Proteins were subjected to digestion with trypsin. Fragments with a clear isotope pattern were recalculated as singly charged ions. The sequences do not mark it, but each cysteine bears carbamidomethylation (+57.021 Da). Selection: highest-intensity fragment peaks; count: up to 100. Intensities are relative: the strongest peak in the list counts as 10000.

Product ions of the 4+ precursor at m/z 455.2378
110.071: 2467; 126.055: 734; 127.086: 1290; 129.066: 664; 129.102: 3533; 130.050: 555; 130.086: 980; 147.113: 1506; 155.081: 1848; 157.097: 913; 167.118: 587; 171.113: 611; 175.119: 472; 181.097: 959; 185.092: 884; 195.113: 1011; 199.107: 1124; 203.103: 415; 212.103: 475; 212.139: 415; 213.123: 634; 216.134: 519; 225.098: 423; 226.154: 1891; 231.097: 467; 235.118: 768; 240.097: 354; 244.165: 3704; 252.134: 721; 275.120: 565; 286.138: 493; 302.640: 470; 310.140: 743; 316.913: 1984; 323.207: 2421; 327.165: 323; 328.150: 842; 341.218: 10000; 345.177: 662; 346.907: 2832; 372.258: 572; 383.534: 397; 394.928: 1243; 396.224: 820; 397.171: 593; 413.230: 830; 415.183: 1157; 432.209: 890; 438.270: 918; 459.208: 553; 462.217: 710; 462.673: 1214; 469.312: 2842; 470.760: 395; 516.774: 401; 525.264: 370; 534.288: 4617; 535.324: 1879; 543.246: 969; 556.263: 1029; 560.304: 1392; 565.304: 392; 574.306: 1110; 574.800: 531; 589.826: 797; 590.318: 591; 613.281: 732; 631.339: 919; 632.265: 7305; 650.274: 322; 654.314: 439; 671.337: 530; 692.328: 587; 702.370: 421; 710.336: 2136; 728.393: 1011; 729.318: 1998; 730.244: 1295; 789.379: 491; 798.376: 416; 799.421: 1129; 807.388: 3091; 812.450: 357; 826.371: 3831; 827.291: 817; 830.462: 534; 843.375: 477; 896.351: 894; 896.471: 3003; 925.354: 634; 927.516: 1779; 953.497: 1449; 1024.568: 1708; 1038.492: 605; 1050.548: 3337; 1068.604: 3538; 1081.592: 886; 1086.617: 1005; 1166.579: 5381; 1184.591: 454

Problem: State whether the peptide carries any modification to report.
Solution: None to report.

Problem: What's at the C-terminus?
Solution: Lysine, symbol K.

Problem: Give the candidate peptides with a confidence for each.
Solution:
1. KSPTEQPPGPPHSHPPK (confidence 99%)

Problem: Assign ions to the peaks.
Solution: 341.218 is y3+, 244.165 is y2+, 129.102 is y1-H2O+, 1050.548 is y10+, 896.471 is y8+, 110.071 is H immonium, 323.207 is y3-H2O+, 226.154 is y2-H2O+, 147.113 is y1+, 953.497 is y9+, 415.183 is internal SPTE, 799.421 is y7+, 199.107 is b2-NH3+, 574.306 is y11++, 556.263 is internal PPHSH, 130.086 is y1-NH3+, 157.097 is b3++, 328.150 is internal PTE, 396.224 is b4-H2O+, 310.140 is internal PTE-H2O, 252.134 is internal PPG, 171.113 is y3++, 459.208 is internal PHSH, 671.337 is b6+, 216.134 is b2+, 286.138 is internal SPT, 654.314 is b6-NH3+, 702.370 is y6+, 516.774 is y10-H2O++, 565.304 is y5+, 525.264 is b5-H2O+, 327.165 is b6-H2O++